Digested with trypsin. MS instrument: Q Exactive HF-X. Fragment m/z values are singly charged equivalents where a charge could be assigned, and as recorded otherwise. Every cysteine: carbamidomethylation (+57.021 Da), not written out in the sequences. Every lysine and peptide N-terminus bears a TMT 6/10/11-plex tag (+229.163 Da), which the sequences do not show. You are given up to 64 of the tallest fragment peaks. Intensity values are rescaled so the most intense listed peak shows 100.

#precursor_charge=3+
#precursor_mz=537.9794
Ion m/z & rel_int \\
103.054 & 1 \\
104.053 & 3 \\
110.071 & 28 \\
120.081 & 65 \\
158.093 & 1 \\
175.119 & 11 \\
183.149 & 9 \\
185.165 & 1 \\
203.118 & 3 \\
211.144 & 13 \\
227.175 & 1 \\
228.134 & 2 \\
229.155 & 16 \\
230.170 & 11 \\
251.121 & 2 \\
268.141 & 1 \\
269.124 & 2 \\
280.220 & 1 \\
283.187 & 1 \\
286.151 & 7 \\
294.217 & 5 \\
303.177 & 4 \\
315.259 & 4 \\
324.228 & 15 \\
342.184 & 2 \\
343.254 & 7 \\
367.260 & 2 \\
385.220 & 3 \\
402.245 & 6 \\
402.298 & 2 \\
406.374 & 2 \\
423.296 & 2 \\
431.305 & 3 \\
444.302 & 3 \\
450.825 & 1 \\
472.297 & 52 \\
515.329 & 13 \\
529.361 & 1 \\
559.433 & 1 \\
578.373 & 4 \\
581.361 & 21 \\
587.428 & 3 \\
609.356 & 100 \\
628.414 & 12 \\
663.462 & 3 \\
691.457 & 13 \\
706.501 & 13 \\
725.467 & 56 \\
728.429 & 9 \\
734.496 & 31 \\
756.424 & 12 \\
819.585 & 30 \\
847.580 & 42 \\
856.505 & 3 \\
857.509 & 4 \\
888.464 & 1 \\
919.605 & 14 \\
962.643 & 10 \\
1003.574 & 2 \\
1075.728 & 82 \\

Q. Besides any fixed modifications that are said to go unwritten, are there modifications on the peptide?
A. None to report.

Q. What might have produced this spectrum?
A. IEHFMPLLVQR
Confidence: almost certain, 99%

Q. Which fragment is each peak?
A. y1 at 175.119; y2 at 303.177; y3 at 402.245; y4 at 515.329; y5 at 628.414; y6 at 725.467; y7 at 856.505; y8 at 1003.574; b1 at 343.254; b2 at 472.297; b3 at 609.356; b4 at 756.424; y1-NH3 at 158.093; y2-NH3 at 286.151; y3-NH3 at 385.220; a1 at 315.259; a2 at 444.302; a3 at 581.361; a4 at 728.429; internal PL-CO at 183.149; internal PL at 211.144; internal LL at 227.175; internal VQ at 228.134; internal PLL at 324.228; internal MPL at 342.184; internal PLLV at 423.296; Imm-M at 104.053; Imm-H at 110.071; Imm-F at 120.081; cleaved tag at 230.170

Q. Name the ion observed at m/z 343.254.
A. It is b1 at m/z 343.254: the first residue (I), charge 1+.

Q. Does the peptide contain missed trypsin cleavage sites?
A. Missed cleavages: none.